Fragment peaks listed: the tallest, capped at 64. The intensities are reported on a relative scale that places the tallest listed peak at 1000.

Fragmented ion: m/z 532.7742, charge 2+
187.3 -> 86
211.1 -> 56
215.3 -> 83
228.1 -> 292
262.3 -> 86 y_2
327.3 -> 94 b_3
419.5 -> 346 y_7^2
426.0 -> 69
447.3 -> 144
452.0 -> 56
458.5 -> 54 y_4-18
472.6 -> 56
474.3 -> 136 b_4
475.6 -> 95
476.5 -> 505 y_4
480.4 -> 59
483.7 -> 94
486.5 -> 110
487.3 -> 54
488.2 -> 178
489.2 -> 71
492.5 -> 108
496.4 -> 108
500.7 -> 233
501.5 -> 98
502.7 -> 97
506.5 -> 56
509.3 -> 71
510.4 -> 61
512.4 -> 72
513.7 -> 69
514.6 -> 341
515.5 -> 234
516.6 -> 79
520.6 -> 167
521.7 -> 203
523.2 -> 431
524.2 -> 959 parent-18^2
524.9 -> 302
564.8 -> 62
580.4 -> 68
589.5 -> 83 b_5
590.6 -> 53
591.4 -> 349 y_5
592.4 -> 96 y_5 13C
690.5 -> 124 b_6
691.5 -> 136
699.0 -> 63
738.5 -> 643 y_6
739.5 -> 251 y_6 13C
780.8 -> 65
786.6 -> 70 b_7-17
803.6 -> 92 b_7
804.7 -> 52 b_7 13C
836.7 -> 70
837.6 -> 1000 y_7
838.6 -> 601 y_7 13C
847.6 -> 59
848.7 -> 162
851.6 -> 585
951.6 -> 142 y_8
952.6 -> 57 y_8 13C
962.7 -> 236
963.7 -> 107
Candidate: LNVM[Oxidation]DTLSR
Confidence in the match: low
Runners-up: INVM[Oxidation]DTLSR [low]
I/L variants: identical fragment masses.
Neutral mass: 1063.534 Da

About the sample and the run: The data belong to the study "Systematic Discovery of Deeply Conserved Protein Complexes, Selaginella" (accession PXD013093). The biological material was derived from Selaginella moellendorffii. Sample details: run type: fraction series; material: green tissue; extract: native protein extract, size exclusion chromatography; fraction: SEC fraction 12. The digest was prepared with trypsin. MS used: Orbitrap Fusion Lumos. The fragment scans are low resolution (about ±0.5 m/z).